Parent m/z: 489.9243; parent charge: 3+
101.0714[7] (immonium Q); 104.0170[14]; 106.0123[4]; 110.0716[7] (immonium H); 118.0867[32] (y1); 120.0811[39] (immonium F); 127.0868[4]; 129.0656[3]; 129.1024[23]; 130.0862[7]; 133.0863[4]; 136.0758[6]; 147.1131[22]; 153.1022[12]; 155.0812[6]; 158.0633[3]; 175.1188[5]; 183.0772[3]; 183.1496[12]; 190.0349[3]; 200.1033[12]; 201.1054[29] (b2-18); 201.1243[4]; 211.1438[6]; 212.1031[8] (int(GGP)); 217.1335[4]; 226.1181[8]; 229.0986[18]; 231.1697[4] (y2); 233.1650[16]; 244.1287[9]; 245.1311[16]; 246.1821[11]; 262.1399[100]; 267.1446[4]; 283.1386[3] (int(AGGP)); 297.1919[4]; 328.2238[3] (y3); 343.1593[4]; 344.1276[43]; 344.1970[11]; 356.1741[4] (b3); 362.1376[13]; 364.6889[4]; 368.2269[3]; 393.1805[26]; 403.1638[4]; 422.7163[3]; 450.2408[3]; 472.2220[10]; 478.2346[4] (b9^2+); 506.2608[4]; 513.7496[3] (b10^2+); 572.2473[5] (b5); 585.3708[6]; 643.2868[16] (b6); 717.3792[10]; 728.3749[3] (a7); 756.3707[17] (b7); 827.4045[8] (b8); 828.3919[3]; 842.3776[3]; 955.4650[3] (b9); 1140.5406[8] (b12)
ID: FAHTDAIAQAGGPLV (99%)
Monoisotopic mass: 1466.7518 Da
Error: -0.5 ppm
Matched intensity: 29%
Protein: Phosphoenolpyruvate carboxykinase (ATP) (pckA, P54418)
Position in protein: 513-527
Protein's organism: Bacillus subtilis
Order not shown by the fragments: F1-H3, T4-D5

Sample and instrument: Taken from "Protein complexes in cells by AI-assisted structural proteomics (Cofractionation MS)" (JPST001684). Biological source: Bacillus subtilis subsp. subtilis str. 168. Experimental condition: strain: 168. The sample was digested using trypsin. These spectra were measured on Q Exactive.